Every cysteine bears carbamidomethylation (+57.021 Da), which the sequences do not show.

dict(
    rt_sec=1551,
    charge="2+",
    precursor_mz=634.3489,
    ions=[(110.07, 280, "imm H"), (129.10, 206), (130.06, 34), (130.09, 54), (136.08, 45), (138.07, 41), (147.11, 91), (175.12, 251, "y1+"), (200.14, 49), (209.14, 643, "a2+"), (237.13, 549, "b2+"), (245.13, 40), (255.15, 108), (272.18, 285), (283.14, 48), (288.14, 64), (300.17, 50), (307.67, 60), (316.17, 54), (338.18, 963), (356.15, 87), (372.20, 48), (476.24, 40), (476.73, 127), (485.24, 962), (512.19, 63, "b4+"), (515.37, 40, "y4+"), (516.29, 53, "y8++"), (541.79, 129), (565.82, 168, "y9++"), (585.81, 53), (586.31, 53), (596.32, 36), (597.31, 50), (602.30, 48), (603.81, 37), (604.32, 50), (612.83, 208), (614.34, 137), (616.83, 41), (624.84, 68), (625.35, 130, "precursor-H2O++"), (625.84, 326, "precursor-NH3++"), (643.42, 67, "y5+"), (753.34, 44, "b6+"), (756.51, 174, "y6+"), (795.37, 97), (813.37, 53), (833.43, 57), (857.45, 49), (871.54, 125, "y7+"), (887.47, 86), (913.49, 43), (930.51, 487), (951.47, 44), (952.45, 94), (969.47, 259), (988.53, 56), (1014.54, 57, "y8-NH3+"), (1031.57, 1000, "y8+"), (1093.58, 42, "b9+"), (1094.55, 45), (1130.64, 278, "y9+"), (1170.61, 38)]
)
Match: HVCDLQKLVR
Probability: 99%
Alternatives: none close
PTMs: only the fixed ones
Formula: C54H94N18O15S
Monoisotopic mass: 1266.6867 Da
Bonds covered: 7 of 9
Observed mass: 1266.683 Da

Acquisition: Recorded for this sample: run type: standard. Peptide fragmentation: HCD. These are synthetic peptides, not a digest.